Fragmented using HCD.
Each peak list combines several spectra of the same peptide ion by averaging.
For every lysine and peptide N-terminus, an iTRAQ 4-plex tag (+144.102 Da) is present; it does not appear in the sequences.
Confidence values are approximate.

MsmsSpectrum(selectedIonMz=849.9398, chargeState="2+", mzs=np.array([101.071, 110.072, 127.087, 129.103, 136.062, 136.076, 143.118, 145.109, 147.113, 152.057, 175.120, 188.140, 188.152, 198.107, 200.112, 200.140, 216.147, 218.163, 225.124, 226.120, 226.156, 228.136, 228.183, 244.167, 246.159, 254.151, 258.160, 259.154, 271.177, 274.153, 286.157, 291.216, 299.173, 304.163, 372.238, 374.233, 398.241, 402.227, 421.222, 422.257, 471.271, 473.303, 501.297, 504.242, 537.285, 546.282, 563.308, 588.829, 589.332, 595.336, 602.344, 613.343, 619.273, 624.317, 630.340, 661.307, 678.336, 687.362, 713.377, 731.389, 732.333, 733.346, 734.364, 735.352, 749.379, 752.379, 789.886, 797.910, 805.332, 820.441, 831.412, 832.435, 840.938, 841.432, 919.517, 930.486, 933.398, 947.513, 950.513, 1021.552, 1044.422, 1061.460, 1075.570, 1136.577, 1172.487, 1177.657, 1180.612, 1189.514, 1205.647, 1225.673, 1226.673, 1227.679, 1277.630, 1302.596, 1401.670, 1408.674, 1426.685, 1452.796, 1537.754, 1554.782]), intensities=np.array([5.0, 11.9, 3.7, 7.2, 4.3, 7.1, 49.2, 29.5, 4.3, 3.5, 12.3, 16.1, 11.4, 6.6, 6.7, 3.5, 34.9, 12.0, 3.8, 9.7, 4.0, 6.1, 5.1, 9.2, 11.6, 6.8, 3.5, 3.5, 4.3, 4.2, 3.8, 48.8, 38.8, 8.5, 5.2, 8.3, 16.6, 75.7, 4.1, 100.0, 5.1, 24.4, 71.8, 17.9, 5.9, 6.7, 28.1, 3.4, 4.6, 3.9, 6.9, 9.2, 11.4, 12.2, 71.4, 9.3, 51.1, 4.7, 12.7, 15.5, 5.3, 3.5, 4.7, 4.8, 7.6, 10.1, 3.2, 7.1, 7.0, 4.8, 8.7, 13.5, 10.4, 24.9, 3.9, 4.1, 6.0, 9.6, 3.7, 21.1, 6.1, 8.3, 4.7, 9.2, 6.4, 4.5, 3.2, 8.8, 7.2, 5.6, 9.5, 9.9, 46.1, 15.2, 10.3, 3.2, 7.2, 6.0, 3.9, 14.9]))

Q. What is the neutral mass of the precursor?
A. With 1.00728 as the proton mass, (m/z − 1.00728) × 2 = 1697.865 Da.

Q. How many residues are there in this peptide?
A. 12 residues.

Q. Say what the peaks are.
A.
101.071  imm(Q)
145.109  tag ion
291.216  y1
398.241  AVVQ internal
422.257  y2
537.285  y3
546.282  b3-NH3
563.308  b3
624.317  y4
661.307  b4-NH3
678.336  b4
734.364  y5-H2O
735.352  y5-NH3
749.379  b5
752.379  y5
831.412  b6-NH3
840.938  precursor-H2O²⁺
841.432  precursor-NH3²⁺
919.517  a7
930.486  b7-NH3
947.513  b7
950.513  y7
1021.552  y8
1075.570  b8
1136.577  y9
1277.630  b10
1408.674  b11

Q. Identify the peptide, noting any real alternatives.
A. RFDDAVVQSDMK
Estimated probability: 0.99

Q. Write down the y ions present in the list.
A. y1, y2, y3, y4, y5, y7, y8 and y9.

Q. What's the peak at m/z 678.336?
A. m/z 678.336 is labelled b4, which refers to the first 4 residues (RFDD), charge 1+.

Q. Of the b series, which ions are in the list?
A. b3, b4, b5, b7, b8, b10 and b11.